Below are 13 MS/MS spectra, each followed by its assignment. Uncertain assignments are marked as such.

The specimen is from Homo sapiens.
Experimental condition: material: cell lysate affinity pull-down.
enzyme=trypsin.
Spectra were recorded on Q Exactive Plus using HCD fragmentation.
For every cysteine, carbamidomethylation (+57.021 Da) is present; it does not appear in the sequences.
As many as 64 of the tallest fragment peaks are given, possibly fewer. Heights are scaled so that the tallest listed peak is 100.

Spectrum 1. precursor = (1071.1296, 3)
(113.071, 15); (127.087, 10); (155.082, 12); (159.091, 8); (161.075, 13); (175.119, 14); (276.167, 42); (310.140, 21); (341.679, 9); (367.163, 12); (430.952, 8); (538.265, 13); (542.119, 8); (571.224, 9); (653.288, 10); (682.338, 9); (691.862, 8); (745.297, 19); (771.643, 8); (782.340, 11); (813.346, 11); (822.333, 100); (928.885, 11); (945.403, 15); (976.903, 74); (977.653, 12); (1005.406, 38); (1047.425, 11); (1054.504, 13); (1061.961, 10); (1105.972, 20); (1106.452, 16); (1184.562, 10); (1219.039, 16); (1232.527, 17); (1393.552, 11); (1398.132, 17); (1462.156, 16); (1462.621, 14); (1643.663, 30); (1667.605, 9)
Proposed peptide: GWSGNSWGGISLGPPDPGPCGETYEDFDTR, 90%
Modified residues: only the fixed ones
Peak labels: 127.087 [int. GP-CO] | 155.082 [int. GP] | 159.091 [immonium W] | 175.119 [y1] | 276.167 [y2] | 310.140 [int. PPD] | 367.163 [int. GPPD] | 538.265 [y4] | 571.224 [b6-H2O] | 653.288 [y5] | 745.297 [y12++] | 782.340 [y6] | 813.346 [y14-H2O++] | 822.333 [y14++] | 945.403 [y7] | 976.903 [y17++] | 1005.406 [y18++] | 1061.961 [y19++] | 1184.562 [b12-H2O] | 1219.039 [y23++] | 1232.527 [y10] | 1643.663 [y14]

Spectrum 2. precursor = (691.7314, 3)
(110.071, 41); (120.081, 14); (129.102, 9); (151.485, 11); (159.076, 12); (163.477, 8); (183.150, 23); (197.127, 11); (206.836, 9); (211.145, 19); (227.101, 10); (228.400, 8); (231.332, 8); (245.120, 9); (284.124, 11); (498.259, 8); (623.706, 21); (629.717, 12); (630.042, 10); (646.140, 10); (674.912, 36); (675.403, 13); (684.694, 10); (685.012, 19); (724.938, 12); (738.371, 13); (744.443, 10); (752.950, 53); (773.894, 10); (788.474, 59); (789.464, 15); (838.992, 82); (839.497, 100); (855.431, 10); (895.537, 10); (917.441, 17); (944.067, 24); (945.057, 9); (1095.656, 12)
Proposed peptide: GEPLTAGVPRPPSLLATLQR, 90%
Modified residues: none
Peak labels: 159.076 [a2] | 183.150 [int. PL-CO] | 197.127 [int. VP] | 211.145 [int. PL] | 227.101 [int. EP] | 284.124 [b3] | 498.259 [b5] | 629.717 [y18+++] | 674.912 [y12++] | 744.443 [y14-NH3++] | 752.950 [y14++] | 788.474 [y15++] | 838.992 [y16++] | 839.497 [y16++ iso1] | 895.537 [y17++] | 944.067 [y18++] | 1095.656 [y10]

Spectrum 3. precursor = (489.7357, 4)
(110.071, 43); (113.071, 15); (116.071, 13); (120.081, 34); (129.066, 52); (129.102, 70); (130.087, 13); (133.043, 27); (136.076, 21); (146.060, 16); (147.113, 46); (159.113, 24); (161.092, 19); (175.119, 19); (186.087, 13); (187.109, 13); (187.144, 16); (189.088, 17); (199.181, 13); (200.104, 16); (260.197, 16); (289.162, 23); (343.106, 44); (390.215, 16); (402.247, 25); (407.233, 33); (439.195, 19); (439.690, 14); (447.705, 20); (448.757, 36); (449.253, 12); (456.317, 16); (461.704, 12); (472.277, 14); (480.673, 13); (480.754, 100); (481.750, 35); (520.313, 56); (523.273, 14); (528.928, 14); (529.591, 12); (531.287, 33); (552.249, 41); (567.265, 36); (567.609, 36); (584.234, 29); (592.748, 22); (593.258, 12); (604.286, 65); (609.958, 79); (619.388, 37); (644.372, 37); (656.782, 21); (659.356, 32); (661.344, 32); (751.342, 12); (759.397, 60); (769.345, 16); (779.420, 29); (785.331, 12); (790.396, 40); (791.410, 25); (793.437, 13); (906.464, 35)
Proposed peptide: GAQDRPQCHFDIEINR, 99%
Modified residues: only the fixed ones
Peak labels: 110.071 [immonium H] | 120.081 [immonium F] | 129.066 [b2] | 133.043 [immonium C(cam)] | 175.119 [y1] | 289.162 [y2] | 402.247 [y3] | 528.928 [y12+++] | 531.287 [y4] | 567.265 [y13+++] | 609.958 [y14+++] | 644.372 [y5] | 656.782 [b11++] | 759.397 [y6] | 906.464 [y7]

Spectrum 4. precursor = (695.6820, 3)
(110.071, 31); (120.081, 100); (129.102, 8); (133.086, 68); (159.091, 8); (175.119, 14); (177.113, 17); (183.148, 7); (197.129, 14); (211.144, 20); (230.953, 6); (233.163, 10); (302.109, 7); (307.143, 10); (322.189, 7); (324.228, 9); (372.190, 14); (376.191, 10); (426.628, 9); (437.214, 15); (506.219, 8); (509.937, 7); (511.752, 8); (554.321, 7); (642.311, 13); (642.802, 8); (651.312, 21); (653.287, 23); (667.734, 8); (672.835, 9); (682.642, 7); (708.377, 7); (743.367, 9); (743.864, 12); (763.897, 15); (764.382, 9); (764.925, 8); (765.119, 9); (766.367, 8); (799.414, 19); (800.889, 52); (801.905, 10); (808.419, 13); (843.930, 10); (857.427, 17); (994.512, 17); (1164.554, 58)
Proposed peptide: (pyro)-QLFLDAIHPTEAIFSEDR, 99%
Modified residues: cyclisation to pyroglutamate on the N-terminus
Peak labels: 110.071 [immonium H] | 120.081 [immonium F] | 175.119 [y1] | 197.129 [a2] | 322.189 [int. AIH] | 372.190 [b3] | 437.214 [int. DAIH] | 506.219 [y4] | 642.311 [y11-H2O++] | 642.802 [y11-NH3++] | 651.312 [y11++] | 653.287 [y5] | 708.377 [b13-NH3++] | 743.367 [y13++] | 743.864 [y13++ iso1] | 766.367 [y6] | 800.889 [y14++] | 857.427 [y15++] | 1164.554 [y10]

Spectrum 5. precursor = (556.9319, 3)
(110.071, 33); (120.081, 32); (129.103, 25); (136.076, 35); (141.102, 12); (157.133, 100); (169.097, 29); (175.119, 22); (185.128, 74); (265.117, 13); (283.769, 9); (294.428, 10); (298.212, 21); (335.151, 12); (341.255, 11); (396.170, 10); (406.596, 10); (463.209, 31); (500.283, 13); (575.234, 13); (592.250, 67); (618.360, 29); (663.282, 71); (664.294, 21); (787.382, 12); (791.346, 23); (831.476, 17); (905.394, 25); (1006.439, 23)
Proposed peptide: ALLAMYTNQAEQCR, 99%
Modified residues: only the fixed ones
Peak labels: 136.076 [immonium Y] | 157.133 [a2] | 175.119 [y1] | 185.128 [b2] | 265.117 [int. YT] | 298.212 [b3] | 335.151 [y2] | 463.209 [y3] | 500.283 [b5] | 592.250 [y4] | 663.282 [y5] | 791.346 [y6] | 905.394 [y7] | 1006.439 [y8]

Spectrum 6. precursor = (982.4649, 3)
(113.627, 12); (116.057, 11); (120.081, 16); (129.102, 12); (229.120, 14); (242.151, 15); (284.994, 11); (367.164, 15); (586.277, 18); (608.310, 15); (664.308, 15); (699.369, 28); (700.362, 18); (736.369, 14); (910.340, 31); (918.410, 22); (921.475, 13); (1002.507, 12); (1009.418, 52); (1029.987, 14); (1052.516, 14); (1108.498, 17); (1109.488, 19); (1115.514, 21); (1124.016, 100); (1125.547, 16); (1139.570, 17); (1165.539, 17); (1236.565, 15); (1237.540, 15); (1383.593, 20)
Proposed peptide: LQESQLPGPDQLQQFQVVCETEEDK, 90%
Modified residues: only the fixed ones
Peak labels: 120.081 [immonium F] | 129.102 [y1-H2O] | 242.151 [b2] | 367.164 [int. PGPD] | 586.277 [b5] | 608.310 [int. PGPDQL] | 699.369 [b6] | 910.340 [y7] | 1009.418 [y8] | 1108.498 [y9] | 1115.514 [y19-NH3++] | 1124.016 [y19++] | 1236.565 [y10] | 1383.593 [y11]

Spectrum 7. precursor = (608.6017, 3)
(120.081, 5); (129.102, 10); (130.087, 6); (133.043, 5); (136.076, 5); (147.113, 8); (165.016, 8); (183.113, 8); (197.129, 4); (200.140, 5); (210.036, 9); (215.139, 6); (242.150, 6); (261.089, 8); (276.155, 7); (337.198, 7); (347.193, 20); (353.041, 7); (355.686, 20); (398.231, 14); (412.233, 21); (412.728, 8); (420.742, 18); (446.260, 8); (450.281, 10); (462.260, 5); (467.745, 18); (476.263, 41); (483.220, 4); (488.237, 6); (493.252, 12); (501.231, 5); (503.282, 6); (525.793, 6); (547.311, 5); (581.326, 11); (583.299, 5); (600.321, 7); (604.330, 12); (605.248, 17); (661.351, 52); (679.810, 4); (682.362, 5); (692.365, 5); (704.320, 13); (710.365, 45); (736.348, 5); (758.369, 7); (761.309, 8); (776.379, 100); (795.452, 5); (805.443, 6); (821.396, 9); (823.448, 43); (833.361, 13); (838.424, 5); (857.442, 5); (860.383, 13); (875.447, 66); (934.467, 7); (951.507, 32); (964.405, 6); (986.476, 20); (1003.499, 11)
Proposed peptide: KNEEMEVMEVEDEGR, 90%
Modified residues: none
Peak labels: 483.220 [b4-H2O] | 501.231 [b4] | 605.248 [y5] | 704.320 [y6] | 761.309 [b6] | 833.361 [y7] | 860.383 [b7] | 964.405 [y8]

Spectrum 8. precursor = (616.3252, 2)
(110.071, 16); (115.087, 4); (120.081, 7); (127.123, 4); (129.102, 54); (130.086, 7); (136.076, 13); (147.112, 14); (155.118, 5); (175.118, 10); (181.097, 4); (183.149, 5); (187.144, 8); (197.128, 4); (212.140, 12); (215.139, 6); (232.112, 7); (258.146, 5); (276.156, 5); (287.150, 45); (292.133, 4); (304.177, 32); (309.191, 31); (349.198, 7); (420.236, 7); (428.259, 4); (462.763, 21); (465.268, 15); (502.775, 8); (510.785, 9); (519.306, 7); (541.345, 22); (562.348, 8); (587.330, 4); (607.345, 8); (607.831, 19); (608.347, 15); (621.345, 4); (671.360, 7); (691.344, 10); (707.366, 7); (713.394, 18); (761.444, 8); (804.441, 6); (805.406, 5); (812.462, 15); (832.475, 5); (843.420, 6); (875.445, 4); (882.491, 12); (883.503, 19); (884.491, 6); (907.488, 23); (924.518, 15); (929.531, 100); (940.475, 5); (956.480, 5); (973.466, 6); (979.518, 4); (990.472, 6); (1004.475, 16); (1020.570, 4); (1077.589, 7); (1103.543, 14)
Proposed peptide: KVEEDELLEK, 90%
Modified residues: none
Peak labels: 129.102 [y1-H2O] | 130.086 [y1-NH3] | 147.112 [y1] | 258.146 [y2-H2O] | 276.156 [y2] | 843.420 [b7] | 875.445 [y7] | 956.480 [b8] | 1004.475 [y8] | 1103.543 [y9]

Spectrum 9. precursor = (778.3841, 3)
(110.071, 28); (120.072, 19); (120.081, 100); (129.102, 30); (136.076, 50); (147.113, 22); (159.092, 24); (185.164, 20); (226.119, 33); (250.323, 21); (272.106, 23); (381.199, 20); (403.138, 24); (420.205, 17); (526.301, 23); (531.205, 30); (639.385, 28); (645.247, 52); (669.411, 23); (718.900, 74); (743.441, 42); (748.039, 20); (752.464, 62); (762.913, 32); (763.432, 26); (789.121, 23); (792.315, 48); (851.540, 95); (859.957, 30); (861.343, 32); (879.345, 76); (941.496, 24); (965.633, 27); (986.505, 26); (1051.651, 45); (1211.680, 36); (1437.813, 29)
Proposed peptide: WSM(ox)QNFSPQCSIVLLEHLK, 90%
Modified residues: oxidation on M3
Peak labels: 110.071 [immonium H] | 120.081 [immonium F] | 129.102 [y1-H2O] | 147.113 [y1] | 159.092 [immonium W] | 226.119 [int. PQ] | 403.138 [b3-H2O] | 526.301 [y4] | 531.205 [b4-H2O] | 639.385 [y5] | 645.247 [b5-H2O] | 718.900 [y12++] | 752.464 [y6] | 792.315 [b6-H2O] | 851.540 [y7] | 879.345 [b7-H2O] | 1051.651 [y9] | 1211.680 [y10]

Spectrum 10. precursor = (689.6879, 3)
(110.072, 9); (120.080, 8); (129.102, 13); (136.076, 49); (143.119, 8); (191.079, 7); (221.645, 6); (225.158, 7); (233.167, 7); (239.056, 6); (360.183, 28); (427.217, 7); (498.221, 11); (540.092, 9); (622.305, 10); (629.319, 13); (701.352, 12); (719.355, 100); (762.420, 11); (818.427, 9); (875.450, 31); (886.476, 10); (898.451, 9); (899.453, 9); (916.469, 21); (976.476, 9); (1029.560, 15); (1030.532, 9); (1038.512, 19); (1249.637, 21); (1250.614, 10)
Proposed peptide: KEEELLSSIYGVPTTSEGK, 90%
Modified residues: none
Peak labels: 129.102 [y1-H2O] | 136.076 [immonium Y] | 360.183 [y7++] | 498.221 [b4-H2O] | 622.305 [y6] | 629.319 [b5] | 701.352 [y7-H2O] | 719.355 [y7] | 818.427 [y8] | 875.450 [y9] | 898.451 [b8-H2O] | 899.453 [b8-H2O iso1] | 916.469 [b8] | 1029.560 [b9] | 1038.512 [y10] | 1249.637 [b11]

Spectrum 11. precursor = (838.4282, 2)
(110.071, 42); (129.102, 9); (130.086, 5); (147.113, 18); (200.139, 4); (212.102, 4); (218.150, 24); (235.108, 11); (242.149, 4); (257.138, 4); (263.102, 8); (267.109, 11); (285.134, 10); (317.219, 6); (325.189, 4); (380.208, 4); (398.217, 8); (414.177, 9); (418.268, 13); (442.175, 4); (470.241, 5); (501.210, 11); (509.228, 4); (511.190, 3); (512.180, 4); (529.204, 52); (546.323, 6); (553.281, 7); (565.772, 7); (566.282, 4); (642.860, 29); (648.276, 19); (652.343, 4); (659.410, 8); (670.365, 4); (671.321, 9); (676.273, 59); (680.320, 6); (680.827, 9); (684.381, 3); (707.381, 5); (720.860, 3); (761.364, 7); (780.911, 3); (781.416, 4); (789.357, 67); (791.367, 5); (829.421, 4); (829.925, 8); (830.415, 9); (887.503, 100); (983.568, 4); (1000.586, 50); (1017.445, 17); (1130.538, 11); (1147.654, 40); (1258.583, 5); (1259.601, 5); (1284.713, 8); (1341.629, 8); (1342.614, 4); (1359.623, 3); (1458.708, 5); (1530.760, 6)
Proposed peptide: FYAM(ox)FAAAENKVVAK, 50%; else FYAM(ox)FAAAENKVAVK, 25%
Peak labels, taking the likeliest candidate: 129.102 [y1-H2O] | 130.086 [y1-NH3] | 147.113 [y1] | 200.139 [y2-H2O] | 218.150 [y2] | 317.219 [y3] | 529.204 [b4] | 671.321 [b12-H2O++] | 676.273 [b5] | 680.320 [b12++] | 680.827 [b12++ iso1] | 720.860 [b13-H2O++] | 829.421 [precursor-H2O++] | 829.925 [precursor-NH3++] | 983.568 [y10-NH3] | 1000.586 [y10] | 1147.654 [y11] | 1341.629 [b12-H2O] | 1342.614 [b12-NH3] | 1359.623 [b12] | 1458.708 [b13]

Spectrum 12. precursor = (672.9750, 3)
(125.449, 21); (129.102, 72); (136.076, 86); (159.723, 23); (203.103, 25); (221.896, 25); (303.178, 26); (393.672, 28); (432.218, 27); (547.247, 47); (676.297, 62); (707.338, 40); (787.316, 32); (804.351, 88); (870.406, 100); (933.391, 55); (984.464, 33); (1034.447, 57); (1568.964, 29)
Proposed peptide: KYQTGEYLTEQEDEQR, 99%
Modified residues: none
Peak labels: 136.076 [immonium Y] | 303.178 [y2] | 393.672 [y6-H2O++] | 432.218 [y3] | 547.247 [y4] | 676.297 [y5] | 707.338 [b6] | 787.316 [y6-NH3] | 804.351 [y6] | 870.406 [b7] | 933.391 [y7] | 1034.447 [y8]

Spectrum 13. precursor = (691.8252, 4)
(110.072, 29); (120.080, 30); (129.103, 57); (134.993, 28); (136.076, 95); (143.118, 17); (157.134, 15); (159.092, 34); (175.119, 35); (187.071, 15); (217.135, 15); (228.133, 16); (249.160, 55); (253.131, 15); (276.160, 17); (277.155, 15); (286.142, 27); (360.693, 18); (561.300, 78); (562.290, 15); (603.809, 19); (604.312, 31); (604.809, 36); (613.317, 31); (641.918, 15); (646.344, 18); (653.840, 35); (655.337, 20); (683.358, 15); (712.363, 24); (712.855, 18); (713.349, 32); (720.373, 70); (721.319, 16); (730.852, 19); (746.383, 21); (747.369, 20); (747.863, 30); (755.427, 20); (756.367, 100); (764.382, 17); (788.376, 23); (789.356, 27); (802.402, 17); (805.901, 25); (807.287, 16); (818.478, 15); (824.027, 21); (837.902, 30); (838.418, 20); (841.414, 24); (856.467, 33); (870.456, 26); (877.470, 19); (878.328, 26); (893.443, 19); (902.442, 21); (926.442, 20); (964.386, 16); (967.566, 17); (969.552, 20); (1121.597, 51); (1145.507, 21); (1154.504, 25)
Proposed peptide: LYPFSECGEAVSDSTPFLTNHGAHK, 90%
Modified residues: only the fixed ones
Peak labels: 110.072 [immonium H] | 120.080 [immonium F] | 129.103 [y1-H2O] | 136.076 [immonium Y] | 249.160 [a2] | 277.155 [b2] | 286.142 [int. STP] | 561.300 [y10++] | 655.337 [y12++] | 712.855 [y13++] | 746.383 [y7-H2O] | 747.369 [y14-H2O++] | 747.863 [y14-NH3++] | 756.367 [y14++] | 764.382 [y7] | 805.901 [y15++] | 841.414 [y16++] | 877.470 [y8] | 1121.597 [y10] | 1154.504 [b10]